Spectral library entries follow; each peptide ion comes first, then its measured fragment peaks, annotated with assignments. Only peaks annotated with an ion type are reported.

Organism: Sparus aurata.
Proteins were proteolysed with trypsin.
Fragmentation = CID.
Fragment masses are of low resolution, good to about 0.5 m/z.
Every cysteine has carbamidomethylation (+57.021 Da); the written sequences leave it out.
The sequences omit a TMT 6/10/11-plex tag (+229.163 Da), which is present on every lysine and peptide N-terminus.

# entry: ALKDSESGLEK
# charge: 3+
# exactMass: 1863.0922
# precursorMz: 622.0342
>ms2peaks
301.3 26 (b1+); 376.3 207 (y1+); 443.9 999 (b4++); 487.3 98 (b5++ or y2-H2O+); 505.4 93 (y2+); 552.0 440 (b6++); 595.6 149 (b7++); 614.9 95 (b8-H2O++)
616.4 472 (p-H2O+++); 680.7 201 (b9++); 726.0 59 (y9++); 745.2 389 (b10++); 762.5 161 (y5+); 763.6 42 (y5+ isotope); 782.8 93 (y10++); 978.6 354 (y7+)
979.6 128 (y7+ isotope)
//
Confidence in the match: very high, 99%

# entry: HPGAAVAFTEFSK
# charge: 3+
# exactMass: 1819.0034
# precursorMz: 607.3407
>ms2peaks
376.3 373 (y1+); 377.4 40 (y1+ isotope); 381.7 20 (b6++); 463.4 177 (y2+); 494.4 38 (y6++); 541.4 119 (b9++); 596.8 295 (b10-H2O++); 601.5 220 (p-H2O+++)
679.3 305 (y11++ or b11++); 714.1 41 (b12-H2O++); 722.5 58 (y4-NH3+); 723.2 999 (b12++); 739.5 43 (y4+); 740.4 14 (y4+ isotope); 833.7 25 (b7+); 840.6 23 (y5+)
987.6 77 (y6+); 988.5 31 (y6+ isotope)
//
Confidence in the match: very high, 99%

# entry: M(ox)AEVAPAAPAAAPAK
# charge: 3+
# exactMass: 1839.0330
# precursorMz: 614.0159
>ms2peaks
428.0 54 (y7++); 458.2 28 (b7++); 493.6 126 (b8++); 542.4 22 (b9++); 544.4 503 (y3+); 545.5 30 (y3+ isotope); 577.7 184 (b10++); 604.6 30 (b11-H2O++)
648.7 999 (b12++); 747.3 75 (b5+); 748.5 22 (b5+ isotope); 854.5 51 (y7+); 915.5 10 (b7+); 986.5 258 (b8+); 987.6 54 (b8+ isotope)
//
Confidence in the match: very high, 99%